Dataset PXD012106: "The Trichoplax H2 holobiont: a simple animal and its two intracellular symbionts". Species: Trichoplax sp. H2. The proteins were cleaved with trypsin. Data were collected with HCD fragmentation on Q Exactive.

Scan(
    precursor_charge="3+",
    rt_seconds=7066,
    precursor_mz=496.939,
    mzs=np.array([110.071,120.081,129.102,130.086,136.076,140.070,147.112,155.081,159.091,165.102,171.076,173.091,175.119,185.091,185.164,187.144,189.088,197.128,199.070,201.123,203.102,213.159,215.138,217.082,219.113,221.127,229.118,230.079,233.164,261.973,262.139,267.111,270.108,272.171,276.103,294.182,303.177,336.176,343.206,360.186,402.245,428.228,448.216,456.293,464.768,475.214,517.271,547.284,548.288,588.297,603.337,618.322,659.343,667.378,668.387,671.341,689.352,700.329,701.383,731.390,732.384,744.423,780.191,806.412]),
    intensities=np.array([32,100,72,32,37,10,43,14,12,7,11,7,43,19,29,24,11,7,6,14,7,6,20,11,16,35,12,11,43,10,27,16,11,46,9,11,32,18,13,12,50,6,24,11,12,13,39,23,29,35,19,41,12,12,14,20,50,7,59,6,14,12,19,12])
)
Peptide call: SGSKDILVATDVAGR (prob. 99%)
Modified residues: none; Chemical formula: C62H109N19O23; Matched intensity: 29%; Bonds covered: 10 of 14; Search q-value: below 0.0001; Order not fixed by the main ion series: S1-K4, A13-G14
Fragment annotation: y1 (175.12), y3 (303.18), y7-18^2+ (336.18), b4 (360.19), y4 (402.25), b5 (475.21), y5 (517.27), b6 (588.30), y6 (618.32), y7-18 (671.34), y7 (689.35), b7 (701.38)